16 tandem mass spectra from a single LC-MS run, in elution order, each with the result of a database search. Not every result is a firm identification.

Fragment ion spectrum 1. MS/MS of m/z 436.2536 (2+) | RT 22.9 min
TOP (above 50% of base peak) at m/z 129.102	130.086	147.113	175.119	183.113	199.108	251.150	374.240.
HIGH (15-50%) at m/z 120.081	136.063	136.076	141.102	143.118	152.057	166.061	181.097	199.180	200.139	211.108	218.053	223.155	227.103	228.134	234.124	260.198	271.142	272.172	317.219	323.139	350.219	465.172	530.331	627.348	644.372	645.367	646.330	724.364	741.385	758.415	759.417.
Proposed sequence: LNNGVGGLK
Conf.: confident, 99%
Modified residues: none | Formula: C37H66N12O12 | Measured neutral mass: 870.493 Da | Residues the ladder does not order: G4-V5
Peaks accounted for: 129.10 = y1-18, 130.09 = y1-17, 147.11 = y1, 200.14 = a2, 211.11 = b2-17, 228.13 = b2, 260.20 = y2, 271.14 = int NGV, 317.22 = y3, 374.24 = y4, 530.33 = y6, 627.35 = y7-17, 644.37 = y7, 741.39 = y8-17, 758.42 = y8

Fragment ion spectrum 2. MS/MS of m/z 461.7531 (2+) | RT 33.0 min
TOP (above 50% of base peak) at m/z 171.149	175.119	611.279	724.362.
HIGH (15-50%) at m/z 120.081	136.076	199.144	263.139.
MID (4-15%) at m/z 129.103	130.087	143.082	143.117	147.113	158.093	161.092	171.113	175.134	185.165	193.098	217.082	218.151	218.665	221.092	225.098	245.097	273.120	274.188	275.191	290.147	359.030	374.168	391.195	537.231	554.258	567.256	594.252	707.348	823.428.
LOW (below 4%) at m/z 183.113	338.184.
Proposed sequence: VVIGYTDR
Conf.: confident, 99%
Modified residues: none | Formula: C41H67N11O13 | Protein's organism: Proteus mirabilis | Measured neutral mass: 921.492 Da | Residues the ladder does not order: none
Peaks accounted for: 136.08 = immonium Y, 143.12 = int IG-28, 158.09 = y1-17, 171.11 = int IG, 171.15 = a2, 175.12 = y1, 193.10 = int GY-28, 199.14 = b2, 217.08 = int TD, 221.09 = int GY, 273.12 = y2-17, 290.15 = y2, 374.17 = y3-17, 391.20 = y3, 537.23 = y4-17, 554.26 = y4, 594.25 = y5-17, 611.28 = y5, 724.36 = y6, 823.43 = y7

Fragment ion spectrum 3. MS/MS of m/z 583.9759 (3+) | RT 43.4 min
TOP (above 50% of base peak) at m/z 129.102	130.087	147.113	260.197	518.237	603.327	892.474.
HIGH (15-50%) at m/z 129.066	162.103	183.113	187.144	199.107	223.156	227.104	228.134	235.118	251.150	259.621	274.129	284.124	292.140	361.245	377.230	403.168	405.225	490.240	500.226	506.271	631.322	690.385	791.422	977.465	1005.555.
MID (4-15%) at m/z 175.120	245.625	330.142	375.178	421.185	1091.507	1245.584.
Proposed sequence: GAVPEGPHITTSGNATIK
Conf.: confident, 99%
Modified residues: none | Formula: C75H124N22O26 | Protein's organism: Proteus mirabilis | Measured neutral mass: 1748.906 Da | Residues the ladder does not order: G1-A2, P4-H8, S12-A15
Peaks accounted for: 129.07 = b2, 129.10 = y1-18, 130.09 = y1-17, 147.11 = y1, 228.13 = b3, 260.20 = y2, 284.12 = int PEG, 292.14 = int GPH, 330.14 = int SGNA, 361.25 = y3, 405.23 = int GPHI, 421.19 = int EGPH, 518.24 = int PEGPH, 631.32 = int PEGPHI, 690.39 = y7, 791.42 = y8, 892.47 = y9, 1005.56 = y10

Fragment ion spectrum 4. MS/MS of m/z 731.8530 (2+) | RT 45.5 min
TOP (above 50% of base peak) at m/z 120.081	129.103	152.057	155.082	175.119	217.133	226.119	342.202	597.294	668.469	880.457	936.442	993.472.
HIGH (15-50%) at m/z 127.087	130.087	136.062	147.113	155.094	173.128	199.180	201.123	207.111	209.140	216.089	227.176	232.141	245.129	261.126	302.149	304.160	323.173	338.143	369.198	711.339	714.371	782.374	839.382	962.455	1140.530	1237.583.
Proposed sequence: [+26.0157]-AGAPFGPGANPMHGR
Conf.: fairly confident, 90%
Modified residues: an acetaldehyde adduct on the N-terminus | Protein's organism: Proteus mirabilis | Measured neutral mass: 1461.691 Da | Residues the ladder does not order: A1-G2, P11-M12
Peaks accounted for: 120.08 = immonium F, 127.09 = a2, 155.08 = b2, 175.12 = y1, 217.13 = int PF-28, 226.12 = b3, 232.14 = y2, 245.13 = int PF, 302.15 = int PFG, 323.17 = b4, 369.20 = y3, 597.29 = y5, 711.34 = y6, 782.37 = y7, 839.38 = y8, 936.44 = y9, 993.47 = y10, 1140.53 = y11, 1237.58 = y12

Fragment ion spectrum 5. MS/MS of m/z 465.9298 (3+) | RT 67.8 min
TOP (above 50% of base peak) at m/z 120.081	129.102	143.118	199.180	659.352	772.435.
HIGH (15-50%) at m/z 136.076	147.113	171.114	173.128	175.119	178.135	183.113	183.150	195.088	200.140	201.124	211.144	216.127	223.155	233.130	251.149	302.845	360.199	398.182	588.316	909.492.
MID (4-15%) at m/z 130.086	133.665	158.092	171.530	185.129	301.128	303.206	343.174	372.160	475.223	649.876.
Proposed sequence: ILPYHIALDNAR
Conf.: confident, 99%
Modified residues: none | Formula: C64H102N18O17 | Protein's organism: Proteus mirabilis | Measured neutral mass: 1394.768 Da | Residues the ladder does not order: I1-Y4, N10-A11
Peaks accounted for: 136.08 = immonium Y, 158.09 = y1-17, 175.12 = y1, 199.18 = a2, 343.17 = y3-17, 360.20 = y3, 398.18 = int PYH, 475.22 = y4, 588.32 = y5, 659.35 = y6, 772.44 = y7, 909.49 = y8

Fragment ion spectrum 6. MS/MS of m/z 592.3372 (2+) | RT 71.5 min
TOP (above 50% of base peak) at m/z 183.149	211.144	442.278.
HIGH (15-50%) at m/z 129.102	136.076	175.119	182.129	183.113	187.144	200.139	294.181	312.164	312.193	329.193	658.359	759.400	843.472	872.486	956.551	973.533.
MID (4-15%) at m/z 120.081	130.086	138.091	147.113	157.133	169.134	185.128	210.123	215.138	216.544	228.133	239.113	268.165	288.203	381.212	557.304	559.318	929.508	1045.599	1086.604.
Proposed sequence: PLTITTDLPGR
Conf.: confident, 99%
Modified residues: none | Formula: C52H90N14O17 | Protein's organism: Proteus mirabilis | Measured neutral mass: 1182.660 Da | Residues the ladder does not order: P1-L2, P9-G10
Peaks accounted for: 175.12 = y1, 183.15 = a2, 187.14 = int LT-28, 211.14 = b2, 215.14 = int LT, 268.17 = int LPG, 294.18 = b3-18, 312.16 = y3-17, 312.19 = b3, 329.19 = y3, 442.28 = y4, 557.30 = y5, 658.36 = y6, 759.40 = y7, 872.49 = y8, 973.53 = y9

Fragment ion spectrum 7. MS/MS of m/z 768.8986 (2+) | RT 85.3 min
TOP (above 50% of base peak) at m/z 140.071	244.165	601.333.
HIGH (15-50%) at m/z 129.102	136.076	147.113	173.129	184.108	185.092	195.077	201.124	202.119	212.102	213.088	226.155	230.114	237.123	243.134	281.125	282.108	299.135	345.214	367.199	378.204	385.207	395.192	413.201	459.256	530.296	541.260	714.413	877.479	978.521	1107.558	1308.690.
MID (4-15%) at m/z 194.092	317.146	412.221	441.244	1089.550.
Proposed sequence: QTSLETYLAANTPK
Conf.: confident, 99%
Modified residues: none | Formula: C67H109N17O24 | Protein's organism: Proteus mirabilis | Measured neutral mass: 1535.783 Da | Residues the ladder does not order: Q1-T2
Peaks accounted for: 129.10 = y1-18, 136.08 = immonium Y, 147.11 = y1, 173.13 = int SL-28, 201.12 = int SL, 202.12 = a2, 212.10 = b2-18, 213.09 = b2-17, 226.16 = y2-18, 230.11 = b2, 243.13 = int LE, 244.17 = y2, 299.14 = b3-18, 317.15 = b3, 345.21 = y3, 378.20 = int TYL, 412.22 = b4-18, 413.20 = b4-17, 441.24 = y4-18, 459.26 = y4, 530.30 = y5, 541.26 = b5-18, 601.33 = y6, 714.41 = y7, 877.48 = y8, 978.52 = y9, 1089.55 = y10-18, 1107.56 = y10

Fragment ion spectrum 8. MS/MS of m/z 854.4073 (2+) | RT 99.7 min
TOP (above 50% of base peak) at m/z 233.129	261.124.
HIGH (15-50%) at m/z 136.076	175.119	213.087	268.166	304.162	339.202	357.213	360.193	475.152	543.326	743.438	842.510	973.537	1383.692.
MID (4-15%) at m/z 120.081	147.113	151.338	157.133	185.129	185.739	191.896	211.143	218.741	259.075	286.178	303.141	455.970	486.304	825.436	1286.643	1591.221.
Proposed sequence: PYPDM[+15.9949]DMVSIGPTIR
Conf.: fairly confident, 90%
Other possibilities: PYPDMDM[+15.9949]VSIGPTIR (doubtful, 5%)
Same sequence; the site is what is uncertain.
Modified residues: oxidation on M5 | Formula: C74H118N18O24S2 | Protein's organism: Proteus mirabilis | Measured neutral mass: 1706.800 Da | Residues the ladder does not order: P1-Y2, P3-M7, S9-I10, P12-I14
Peaks accounted for for the first candidate: 136.08 = immonium Y, 175.12 = y1, 213.09 = int PD, 233.13 = a2, 261.12 = b2, 268.17 = int IGP, 357.21 = int VSIG, 475.15 = int PDM[+15.9949]D, 486.30 = y4, 543.33 = y5, 743.44 = y7, 842.51 = y8, 1286.64 = y12-64, 1383.69 = y13-64

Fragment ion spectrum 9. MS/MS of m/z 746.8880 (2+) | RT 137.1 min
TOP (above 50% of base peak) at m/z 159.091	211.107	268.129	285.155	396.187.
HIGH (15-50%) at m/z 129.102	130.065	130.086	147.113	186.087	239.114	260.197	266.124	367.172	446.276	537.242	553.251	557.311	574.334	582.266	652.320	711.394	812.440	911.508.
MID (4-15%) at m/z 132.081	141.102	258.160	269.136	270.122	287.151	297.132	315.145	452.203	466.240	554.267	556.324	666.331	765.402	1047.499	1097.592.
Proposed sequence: IN[-17.0265]GQWVTHQWLK
Conf.: leaning, 70%
Measured neutral mass: 1491.761 Da
Peaks accounted for: 129.10 = y1-18, 130.09 = y1-17, 147.11 = y1, 159.09 = immonium W, 186.09 = int GQ, 211.11 = b2, 239.11 = int TH, 260.20 = y2, 266.12 = int HQ, 268.13 = b3, 287.15 = int QW-28, 315.15 = int QW, 367.17 = int THQ, 396.19 = b4, 446.28 = y3, 452.20 = int HQW, 466.24 = int VTHQ, 553.25 = int THQW, 556.32 = y4-18, 557.31 = y4-17, 574.33 = y4, 582.27 = b5, 711.39 = y5, 812.44 = y6, 911.51 = y7, 1047.50 = b9, 1097.59 = y8

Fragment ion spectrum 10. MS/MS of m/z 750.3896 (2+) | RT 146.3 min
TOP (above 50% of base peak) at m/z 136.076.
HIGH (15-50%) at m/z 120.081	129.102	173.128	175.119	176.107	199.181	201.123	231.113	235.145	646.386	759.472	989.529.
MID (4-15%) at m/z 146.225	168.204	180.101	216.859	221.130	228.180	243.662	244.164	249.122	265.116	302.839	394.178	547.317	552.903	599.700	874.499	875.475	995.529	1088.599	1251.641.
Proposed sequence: FTYVDDIVSSVVR
Conf.: confident, 99%
Modified residues: none | Formula: C68H106N16O22 | Measured neutral mass: 1498.765 Da | Residues the ladder does not order: F1-T2, S9-V12
Peaks accounted for: 120.08 = immonium F, 136.08 = immonium Y, 175.12 = y1, 221.13 = a2, 231.11 = b2-18, 249.12 = b2, 265.12 = int TY, 394.18 = b3-18, 547.32 = y5, 646.39 = y6, 759.47 = y7, 874.50 = y8, 989.53 = y9, 1088.60 = y10, 1251.64 = y11

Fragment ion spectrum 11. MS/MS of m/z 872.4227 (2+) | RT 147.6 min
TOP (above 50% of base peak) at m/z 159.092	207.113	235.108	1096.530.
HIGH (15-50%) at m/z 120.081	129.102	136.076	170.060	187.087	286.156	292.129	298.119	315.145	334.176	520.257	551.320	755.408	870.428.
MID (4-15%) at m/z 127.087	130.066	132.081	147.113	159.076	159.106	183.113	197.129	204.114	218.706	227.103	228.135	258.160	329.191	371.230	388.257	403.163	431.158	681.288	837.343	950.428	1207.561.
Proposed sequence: SFVWQPEN[+0.9840]GFYQLK
Conf.: fairly confident, 90%
Modified residues: deamidation on N8 | Formula: C84H114N18O23 | Protein's organism: Proteus mirabilis | Measured neutral mass: 1742.831 Da | Residues the ladder does not order: S1-F2, P6-E7, G9-F10, Q12-L13
Peaks accounted for: 120.08 = immonium F, 129.10 = y1-18, 136.08 = immonium Y, 147.11 = y1, 159.09 = immonium W, 207.11 = a2, 227.10 = int PE, 235.11 = b2, 258.16 = int VW-28, 286.16 = int VW, 292.13 = int YQ, 315.15 = int WQ, 334.18 = b3, 371.23 = y3-17, 388.26 = y3, 520.26 = b4, 551.32 = y4, 755.41 = y6, 870.43 = y7, 1096.53 = y9, 1207.56 = y10-17

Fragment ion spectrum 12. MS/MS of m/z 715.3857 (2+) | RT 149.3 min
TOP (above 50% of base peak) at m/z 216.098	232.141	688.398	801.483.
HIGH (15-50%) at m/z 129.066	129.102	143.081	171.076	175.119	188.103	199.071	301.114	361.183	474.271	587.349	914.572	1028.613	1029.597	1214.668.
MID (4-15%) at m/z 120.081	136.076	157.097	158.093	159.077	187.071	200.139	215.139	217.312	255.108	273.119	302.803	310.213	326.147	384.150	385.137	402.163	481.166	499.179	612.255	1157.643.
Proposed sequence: NTGENLLTLLEGR
Conf.: confident, 99%
Modified residues: none | Formula: C60H104N18O22 | Protein's organism: Proteus mirabilis | Measured neutral mass: 1428.757 Da | Residues the ladder does not order: N1-T2
Peaks accounted for: 158.09 = y1-17, 159.08 = int TG, 175.12 = y1, 187.07 = int GE, 188.10 = a2, 199.07 = b2-17, 215.14 = int LT, 216.10 = b2, 232.14 = y2, 255.11 = b3-18, 273.12 = b3, 301.11 = int GEN, 361.18 = y3, 384.15 = b4-18, 385.14 = b4-17, 402.16 = b4, 474.27 = y4, 499.18 = b5-17, 587.35 = y5, 612.26 = b6-17, 688.40 = y6, 801.48 = y7, 914.57 = y8, 1028.61 = y9, 1157.64 = y10, 1214.67 = y11

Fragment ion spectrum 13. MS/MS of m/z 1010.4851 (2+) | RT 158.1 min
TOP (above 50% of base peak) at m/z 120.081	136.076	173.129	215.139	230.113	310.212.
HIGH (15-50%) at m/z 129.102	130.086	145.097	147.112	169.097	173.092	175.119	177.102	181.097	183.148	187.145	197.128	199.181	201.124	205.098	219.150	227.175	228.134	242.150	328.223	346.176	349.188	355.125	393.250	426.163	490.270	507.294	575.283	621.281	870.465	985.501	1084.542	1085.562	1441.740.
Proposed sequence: TAGFMQNWVN[+0.9840]SYINFVK
Conf.: tentative, 60%
Measured neutral mass: 2018.956 Da
Peaks accounted for: 120.08 = immonium F, 129.10 = y1-18, 130.09 = y1-17, 136.08 = immonium Y, 145.10 = a2, 147.11 = y1, 173.09 = b2, 230.11 = b3, 393.25 = y3, 490.27 = y4-17, 507.29 = y4, 870.47 = y7, 985.50 = y8

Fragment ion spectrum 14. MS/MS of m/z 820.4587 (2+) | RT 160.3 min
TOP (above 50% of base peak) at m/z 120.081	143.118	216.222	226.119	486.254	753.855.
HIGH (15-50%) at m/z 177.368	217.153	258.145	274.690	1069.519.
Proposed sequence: KDELPQVMAGLGIAVV
Conf.: tentative, 60%
Measured neutral mass: 1638.903 Da
Peaks accounted for: 217.15 = y2, 226.12 = b2-18, 486.25 = b4, 1069.52 = b10

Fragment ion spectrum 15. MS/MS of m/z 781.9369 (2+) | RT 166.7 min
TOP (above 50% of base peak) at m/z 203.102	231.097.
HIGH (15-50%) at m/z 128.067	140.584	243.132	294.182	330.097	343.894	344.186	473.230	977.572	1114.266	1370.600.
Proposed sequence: TELEILQLSEIFK
Conf.: fairly confident, 90%
Modified residues: none | Formula: C72H119N15O23 | Protein's organism: Proteus mirabilis | Measured neutral mass: 1561.859 Da | Residues the ladder does not order: T1-E2, L6-I11, F12-K13
Peaks accounted for: 203.10 = a2, 231.10 = b2, 294.18 = y2, 344.19 = b3, 473.23 = b4, 977.57 = y8

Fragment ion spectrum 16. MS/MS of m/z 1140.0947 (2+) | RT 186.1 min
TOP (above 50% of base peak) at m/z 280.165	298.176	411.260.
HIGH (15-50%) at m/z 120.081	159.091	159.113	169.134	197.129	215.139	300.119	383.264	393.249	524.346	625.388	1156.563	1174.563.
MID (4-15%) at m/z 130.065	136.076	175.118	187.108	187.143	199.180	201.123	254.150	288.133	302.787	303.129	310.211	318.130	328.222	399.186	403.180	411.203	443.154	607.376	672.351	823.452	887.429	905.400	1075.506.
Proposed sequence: WTSQSSLDLGVPVTLITESVF
Conf.: tentative, 60%
Measured neutral mass: 2278.175 Da
Peaks accounted for: 120.08 = immonium F, 159.09 = immonium W, 288.13 = b2, 905.40 = b8, 1075.51 = b10, 1156.56 = b11-18, 1174.56 = b11

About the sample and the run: Organisms in this study: Candida albicans and Proteus mirabilis HI4320. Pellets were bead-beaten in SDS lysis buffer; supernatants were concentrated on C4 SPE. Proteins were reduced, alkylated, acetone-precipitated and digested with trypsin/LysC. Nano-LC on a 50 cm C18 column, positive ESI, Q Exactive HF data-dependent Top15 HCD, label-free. The sample: strain: HI4320; medium: KBM cell culture medium; treatment: none (unconditioned medium); time: 5 h. Digestion: trypsin. The instrument used was Q Exactive HF.